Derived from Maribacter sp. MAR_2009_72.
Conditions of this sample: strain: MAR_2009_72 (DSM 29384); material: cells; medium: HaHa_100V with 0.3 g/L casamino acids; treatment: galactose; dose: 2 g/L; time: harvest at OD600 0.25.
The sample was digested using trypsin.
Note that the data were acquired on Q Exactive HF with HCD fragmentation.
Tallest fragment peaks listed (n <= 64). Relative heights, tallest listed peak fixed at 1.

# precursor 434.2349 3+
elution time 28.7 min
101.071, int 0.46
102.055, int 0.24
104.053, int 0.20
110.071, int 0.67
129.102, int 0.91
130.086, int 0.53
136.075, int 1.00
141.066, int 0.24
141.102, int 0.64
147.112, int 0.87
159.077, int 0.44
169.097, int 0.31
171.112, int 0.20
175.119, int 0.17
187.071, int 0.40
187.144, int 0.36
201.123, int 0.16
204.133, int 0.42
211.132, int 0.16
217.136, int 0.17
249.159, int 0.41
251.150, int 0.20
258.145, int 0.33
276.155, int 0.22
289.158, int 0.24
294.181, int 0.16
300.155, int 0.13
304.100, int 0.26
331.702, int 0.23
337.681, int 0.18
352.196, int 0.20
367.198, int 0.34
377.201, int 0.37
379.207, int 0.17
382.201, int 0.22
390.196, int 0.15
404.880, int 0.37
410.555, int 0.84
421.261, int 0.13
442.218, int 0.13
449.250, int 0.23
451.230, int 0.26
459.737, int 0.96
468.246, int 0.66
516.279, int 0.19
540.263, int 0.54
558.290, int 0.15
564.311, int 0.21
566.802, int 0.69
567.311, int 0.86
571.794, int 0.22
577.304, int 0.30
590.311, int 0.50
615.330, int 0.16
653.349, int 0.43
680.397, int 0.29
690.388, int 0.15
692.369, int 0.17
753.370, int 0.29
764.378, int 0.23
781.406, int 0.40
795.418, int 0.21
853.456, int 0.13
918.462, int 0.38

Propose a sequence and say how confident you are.
APTLHQIYTQ(+0.98)K
How sure: near certain, 99%

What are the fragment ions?
Y immonium	136.075
y7 2+	459.737
y1-H2O	129.102
y1	147.112
y10 3+	410.555
y9 2+	566.802
H immonium	110.071
a2	141.102
y4	540.263
y1-NH3	130.086
Q immonium	101.071
y5	653.349
y6	781.406
y7	918.462
y3	377.201
y2-H2O	258.145
b2	169.097
int. PTLHQ	577.304
int. PTLH	449.250
y6-NH3	764.378
y6-H2O 2+	382.201
y2	276.155
int. LH	251.150
int. TLH	352.196
y8 2+	516.279
int. LHQ	379.207
y10 2+	615.330
y9-NH3 2+	558.290
int. PTLHQI	690.388